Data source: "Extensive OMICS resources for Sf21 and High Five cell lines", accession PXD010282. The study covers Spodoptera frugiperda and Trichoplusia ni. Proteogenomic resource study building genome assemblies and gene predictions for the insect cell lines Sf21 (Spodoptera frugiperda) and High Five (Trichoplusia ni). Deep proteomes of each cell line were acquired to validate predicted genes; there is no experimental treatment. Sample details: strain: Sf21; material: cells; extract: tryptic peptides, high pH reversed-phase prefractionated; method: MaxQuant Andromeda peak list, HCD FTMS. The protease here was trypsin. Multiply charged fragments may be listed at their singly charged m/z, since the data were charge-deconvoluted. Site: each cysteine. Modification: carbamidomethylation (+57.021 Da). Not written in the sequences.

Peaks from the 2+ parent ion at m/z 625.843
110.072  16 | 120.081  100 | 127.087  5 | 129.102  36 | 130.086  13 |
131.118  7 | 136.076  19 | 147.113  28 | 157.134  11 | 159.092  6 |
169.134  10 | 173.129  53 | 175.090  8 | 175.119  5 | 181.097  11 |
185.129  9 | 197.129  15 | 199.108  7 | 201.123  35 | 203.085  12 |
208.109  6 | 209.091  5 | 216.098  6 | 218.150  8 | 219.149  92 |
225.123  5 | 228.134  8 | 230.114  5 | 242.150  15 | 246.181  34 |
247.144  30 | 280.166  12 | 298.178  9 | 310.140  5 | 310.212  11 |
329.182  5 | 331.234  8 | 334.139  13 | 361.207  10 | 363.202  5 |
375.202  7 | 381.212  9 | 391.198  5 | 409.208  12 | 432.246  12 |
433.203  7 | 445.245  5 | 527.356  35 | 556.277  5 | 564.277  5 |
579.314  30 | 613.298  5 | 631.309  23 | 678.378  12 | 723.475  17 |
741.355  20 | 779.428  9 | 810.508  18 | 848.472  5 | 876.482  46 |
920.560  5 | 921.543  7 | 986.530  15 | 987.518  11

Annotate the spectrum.
imm. F at 120.081; a(2)+ at 219.149; internal-TV-CO at 173.129; y(8)+ at 876.482; y(1)-H2O+ at 129.102; internal-TV at 201.123; y(2)+ at 246.181; b(2)+ at 247.144; y(5)+ at 579.314; y(1)+ at 147.113; internal-PTVFAD at 631.309; y(9)-H2O+ at 986.530; internal-FAD at 334.139; y(1)-NH3+ at 130.086; y(6)+ at 678.378; y(4)+ at 432.246; internal-PTV-H2O at 280.166; y(9)-NH3+ at 987.518; internal-PT-H2O at 181.097; y(3)+ at 361.207; y(7)+ at 779.428; internal-PTV at 298.178; y(7)-H2O++ at 381.212; internal-VQ at 228.134; internal-PT at 199.108; b(3)+ at 375.202; b(5)-NH3+ at 556.277; internal-PTVF at 445.245

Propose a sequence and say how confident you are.
FVQPTVFADVK
Estimated confidence: confident, 99%

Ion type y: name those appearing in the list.
y1, y2, y3, y4, y5, y6, y7 and y8.

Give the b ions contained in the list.
b2 and b3.

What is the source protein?
SFRICE_004313 (SFRICE_004313, A0A2H1VID4, Spodoptera frugiperda), residues 367 to 377 (shared; other genes: 1).

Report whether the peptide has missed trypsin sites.
Zero missed sites.